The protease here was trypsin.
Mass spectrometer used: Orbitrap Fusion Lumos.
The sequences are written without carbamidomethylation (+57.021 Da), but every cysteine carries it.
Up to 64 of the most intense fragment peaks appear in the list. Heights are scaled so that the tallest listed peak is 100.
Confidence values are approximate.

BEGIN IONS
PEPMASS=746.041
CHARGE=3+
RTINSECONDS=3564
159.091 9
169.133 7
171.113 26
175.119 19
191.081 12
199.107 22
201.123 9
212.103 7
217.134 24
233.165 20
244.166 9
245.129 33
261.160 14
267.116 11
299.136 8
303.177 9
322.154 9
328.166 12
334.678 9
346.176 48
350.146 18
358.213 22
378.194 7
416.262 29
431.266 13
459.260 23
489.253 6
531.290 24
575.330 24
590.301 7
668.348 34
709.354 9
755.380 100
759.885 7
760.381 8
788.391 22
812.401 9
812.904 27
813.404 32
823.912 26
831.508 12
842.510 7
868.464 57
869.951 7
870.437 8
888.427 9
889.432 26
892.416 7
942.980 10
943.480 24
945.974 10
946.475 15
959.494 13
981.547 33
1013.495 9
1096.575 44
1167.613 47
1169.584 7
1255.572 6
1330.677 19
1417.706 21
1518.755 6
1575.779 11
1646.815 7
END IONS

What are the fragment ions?
175.119 (y1), 303.177 (y2), 416.262 (y3), 531.290 (y4), 668.348 (y5), 334.678 (y5^2), 755.380 (y6), 378.194 (y6^2), 868.464 (y7), 981.547 (y8), 1096.575 (y9), 1167.613 (y10), 1330.677 (y11), 1417.706 (y12), 709.354 (y12^2), 1518.755 (y13), 759.885 (y13^2), 1575.779 (y14), 788.391 (y14^2), 1646.815 (y15), 823.912 (y15^2), 889.432 (y16^2), 945.974 (y17^2), 199.107 (b2), 346.176 (b3), 459.260 (b4), 590.301 (b5), 1255.572 (b12), 328.166 (b3-H2O), 888.427 (b9-H2O), 171.113 (a2), 431.266 (a4), 201.123 (internal LS), 217.134 (internal PF-CO), 233.165 (internal FL-CO), 245.129 (internal PF), 261.160 (internal FL), 358.213 (internal PFL), 489.253 (internal PFLM), 760.381 (y13^2+i), 946.475 (y17^2+i)

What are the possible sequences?
TPFLMAGTSYADLLSHDIQR (firm)

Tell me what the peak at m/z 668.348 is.
It is y5 at m/z 668.348: the last 5 residues (HDIQR), charge 1+.

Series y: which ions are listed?
y1, y2, y3, y4, y5, y6, y7, y8, y9, y10, y11, y12, y13, y14, y15, y16 and y17.